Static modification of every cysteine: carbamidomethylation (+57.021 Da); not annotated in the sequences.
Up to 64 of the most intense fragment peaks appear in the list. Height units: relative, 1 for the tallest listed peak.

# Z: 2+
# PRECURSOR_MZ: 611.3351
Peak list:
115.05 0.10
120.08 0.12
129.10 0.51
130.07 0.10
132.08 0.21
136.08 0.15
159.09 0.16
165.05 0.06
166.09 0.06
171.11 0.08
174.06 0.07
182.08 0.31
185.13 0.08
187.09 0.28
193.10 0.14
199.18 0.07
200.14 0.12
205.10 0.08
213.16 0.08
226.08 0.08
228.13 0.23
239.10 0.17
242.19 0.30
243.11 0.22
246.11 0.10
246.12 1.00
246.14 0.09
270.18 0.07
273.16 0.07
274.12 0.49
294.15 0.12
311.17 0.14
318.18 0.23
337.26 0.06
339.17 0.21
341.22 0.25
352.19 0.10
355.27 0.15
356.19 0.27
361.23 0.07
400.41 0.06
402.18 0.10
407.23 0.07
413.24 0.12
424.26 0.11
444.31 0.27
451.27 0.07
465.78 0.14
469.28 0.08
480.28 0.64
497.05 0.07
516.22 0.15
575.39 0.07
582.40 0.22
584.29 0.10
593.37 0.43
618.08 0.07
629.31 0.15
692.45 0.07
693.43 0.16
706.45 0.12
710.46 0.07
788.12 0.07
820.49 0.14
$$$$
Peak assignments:
182.08	y(1)
239.10	y(2)
352.19	y(3)
480.28	y(4)
593.37	y(5)
706.45	y(6)
820.49	y(7)
274.12	b(2)
402.18	b(3)
516.22	b(4)
629.31	b(5)
246.12	a(2)
341.22	NII internal
355.27	IIK internal
356.19	QNI internal
469.28	QNII internal
136.08	Y immonium
159.09	W immonium
Sequence: SWQNIIKIGY
P(correct): 99%
Modifications: none | Mass error: +0.2 ppm | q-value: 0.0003 | Protein match: Moesin/ezrin/radixin homolog 1 (frm-1, G5EEG8) | Organism: Caenorhabditis elegans | Measured neutral mass: 1220.656 Da

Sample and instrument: Organism: Caenorhabditis elegans. Recorded for this sample: strain: syp-4::ha(ie29); gfp::cosa-1(meIs8); genotype: HA-tagged SYP-4, GFP-tagged COSA-1; material: meiotic nuclei from germline; time: young adult (48 hours after L1); medium: peptone-enriched nematode growth medium with E. coli OP50; treatment: bait: anti-HA antibody (SYP-4::HA); extract: anti-HA immunoprecipitation, in-gel digestion. Protein digestion was performed with chymotrypsin.